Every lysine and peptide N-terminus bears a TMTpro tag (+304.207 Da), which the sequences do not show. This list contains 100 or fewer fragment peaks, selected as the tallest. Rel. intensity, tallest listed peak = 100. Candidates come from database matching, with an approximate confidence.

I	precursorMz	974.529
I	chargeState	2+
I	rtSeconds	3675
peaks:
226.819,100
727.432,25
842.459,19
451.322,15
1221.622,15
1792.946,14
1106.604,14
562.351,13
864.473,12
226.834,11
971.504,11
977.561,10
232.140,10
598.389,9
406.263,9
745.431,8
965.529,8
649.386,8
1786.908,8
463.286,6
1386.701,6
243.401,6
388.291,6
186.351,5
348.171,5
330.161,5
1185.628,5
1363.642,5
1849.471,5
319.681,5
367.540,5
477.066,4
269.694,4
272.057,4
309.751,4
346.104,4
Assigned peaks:
y1 +K	451.322
y2 +F	598.389
y3 +E	727.432
y4 +N[Deamidated]	842.459
y5 +E	971.504
y7 +TL	1185.628
y9 +SN	1386.701
b1 +T	406.263
b2 +G	463.286
b3 +V	562.351
b4 +S	649.386
b6 +NT	864.473
b7 +L	977.561
b8 +E	1106.604
b9 +N[Deamidated]	1221.622
p-H2O++	965.529
Top hit: TGVSNTLEN[Deamidated]EFK
Estimated probability: 99%
Theoretical neutral mass: 1947.0446 Da
Cleavages seen: 11 of 11
Observed mass: 1947.043 Da
Residues the ladder does not order: none

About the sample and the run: The protease used was trypsin. Spectra from Orbitrap Fusion Lumos.